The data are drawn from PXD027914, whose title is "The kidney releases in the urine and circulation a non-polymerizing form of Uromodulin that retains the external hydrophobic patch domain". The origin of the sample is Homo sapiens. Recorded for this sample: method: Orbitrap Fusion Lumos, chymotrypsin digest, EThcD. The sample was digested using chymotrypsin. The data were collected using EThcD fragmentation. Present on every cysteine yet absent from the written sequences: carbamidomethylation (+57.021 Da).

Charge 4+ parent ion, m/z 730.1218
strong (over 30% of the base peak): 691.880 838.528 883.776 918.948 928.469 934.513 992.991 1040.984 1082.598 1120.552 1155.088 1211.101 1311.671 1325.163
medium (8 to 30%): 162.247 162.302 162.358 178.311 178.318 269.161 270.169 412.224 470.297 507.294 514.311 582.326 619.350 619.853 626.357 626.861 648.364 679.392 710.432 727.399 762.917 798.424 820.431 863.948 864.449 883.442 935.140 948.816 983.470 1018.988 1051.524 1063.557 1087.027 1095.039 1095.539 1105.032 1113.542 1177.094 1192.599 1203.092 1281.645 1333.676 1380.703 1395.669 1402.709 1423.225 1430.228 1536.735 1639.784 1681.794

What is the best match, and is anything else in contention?
GVPSRVPKDERGSAADSEESPAIEAIHL
Certainty: confident, 99%

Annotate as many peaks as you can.
b26(2+) 1325.163
c19(2+) 992.991
c13(2+) 691.880
z18(2+) 918.948
c18(2+) 928.469
y23(2+) 1211.101
z9 934.513
c22(2+) 1120.552
c8 838.528
z20(2+) 1040.984
c10 1082.598
b26(3+) 883.776
c7 710.432
z10 1063.557
z27(3+) 948.816
y5 582.326
c23(2+) 1177.094
z15 1536.735
c27(3+) 935.140
z21(2+) 1105.032
y2 269.161
c12(2+) 648.364
c15(2+) 762.917
z6 679.392
c17(2+) 13C 864.449
c3-H 270.169
c16(2+) 820.431
c11(2+) 619.853
z23(2+) 1203.092
c14(2+) 727.399
c17(2+) 863.948
c26(2+) 1333.676
z25(3+) 883.442
z19(2+) 983.470
c5 514.311
b20-H2O(2+) 1018.988
z13+H 1395.669
z11 1192.599
y16 1639.784
z17+H 1681.794

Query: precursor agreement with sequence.
Error +0.1 ppm vs. calculated m/z 730.1217.